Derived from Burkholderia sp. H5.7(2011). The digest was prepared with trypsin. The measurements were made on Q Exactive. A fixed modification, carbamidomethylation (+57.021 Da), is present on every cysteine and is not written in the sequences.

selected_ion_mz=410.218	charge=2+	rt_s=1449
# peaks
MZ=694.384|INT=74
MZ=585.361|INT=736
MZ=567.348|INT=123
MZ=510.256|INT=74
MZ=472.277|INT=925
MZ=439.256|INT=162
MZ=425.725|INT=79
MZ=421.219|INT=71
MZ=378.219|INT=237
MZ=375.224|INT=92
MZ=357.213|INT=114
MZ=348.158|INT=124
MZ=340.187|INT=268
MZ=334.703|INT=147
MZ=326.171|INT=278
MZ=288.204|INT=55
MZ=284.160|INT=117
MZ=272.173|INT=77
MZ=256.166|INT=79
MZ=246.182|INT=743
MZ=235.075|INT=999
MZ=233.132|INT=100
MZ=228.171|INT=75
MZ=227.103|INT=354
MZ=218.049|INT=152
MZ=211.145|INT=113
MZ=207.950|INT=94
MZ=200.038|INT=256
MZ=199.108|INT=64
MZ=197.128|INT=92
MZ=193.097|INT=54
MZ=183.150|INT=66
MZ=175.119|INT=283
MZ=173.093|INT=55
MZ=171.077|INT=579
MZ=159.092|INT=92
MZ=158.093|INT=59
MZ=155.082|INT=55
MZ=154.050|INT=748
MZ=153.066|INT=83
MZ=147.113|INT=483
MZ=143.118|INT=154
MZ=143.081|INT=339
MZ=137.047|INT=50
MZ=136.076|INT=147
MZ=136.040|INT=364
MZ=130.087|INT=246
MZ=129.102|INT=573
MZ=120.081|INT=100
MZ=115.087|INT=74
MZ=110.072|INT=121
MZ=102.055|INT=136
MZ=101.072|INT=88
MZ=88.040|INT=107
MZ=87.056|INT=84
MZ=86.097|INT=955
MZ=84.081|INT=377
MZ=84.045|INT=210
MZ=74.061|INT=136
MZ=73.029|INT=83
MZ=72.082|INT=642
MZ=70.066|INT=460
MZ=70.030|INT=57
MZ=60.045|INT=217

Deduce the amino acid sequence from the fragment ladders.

The precursor at m/z 410.218, charge 2+, has a neutral mass of 818.421 Da.

y series, reading in from the C-terminus, initial value water plus a proton (19.018):
y1 147.113: +128.095 = K
y2 246.182: +99.069 = V
y3 375.224: +129.042 = E
y4 472.277: +97.053 = P
y5 585.361: +113.084 = L/I
Going from the last y ion to the whole peptide (MH+): 234.07 = a gap (could be M(+15.99) + S, in either order)

b ladder, starting at 1.007 for a proton, read from the N-terminus:
b2 235.075: +234.068 = a gap (could be M(+15.99) + S, in either order)
b3 348.158: +113.083 = L/I

Together the steps give {234.068}LPEVK, with each open stretch written as its mass. L = Leu or Ile.

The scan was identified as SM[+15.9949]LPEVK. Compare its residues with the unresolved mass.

SM[+15.9949] accounts for the 234.068 gap (calc. 234.067).
Total: 818.421 Da calculated, 818.421 Da from the precursor.

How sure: 99%
Peaks accounted for: 147.113: y1 +K, 246.182: y2 +V, 375.224: y3 +E, 472.277: y4 +P, 585.361: y5 +L, 235.075: b2 +SM[+15.9949], 348.158: b3 +L, 129.102: y1-H2O, 130.087: y1-NH3, 228.171: y2-H2O, 357.213: y3-H2O, 567.348: y5-H2O, 171.077: b2-CH4SO, 284.160: b3-CH4SO, 510.256: b5-CH4SO, 60.045: a1, 378.219: parent-CH4SO^2, 183.150: int. LP-CO, 199.108: int. PE-CO, 211.145: int. LP, 227.103: int. PE, 326.171: int. PEV, 340.187: int. LPE, 439.256: int. LPEV, 70.066: imm(P), 72.082: imm(V), 84.045: imm(E-H2O), 84.081: imm(K-NH3), 86.097: imm(L/I), 102.055: imm(E)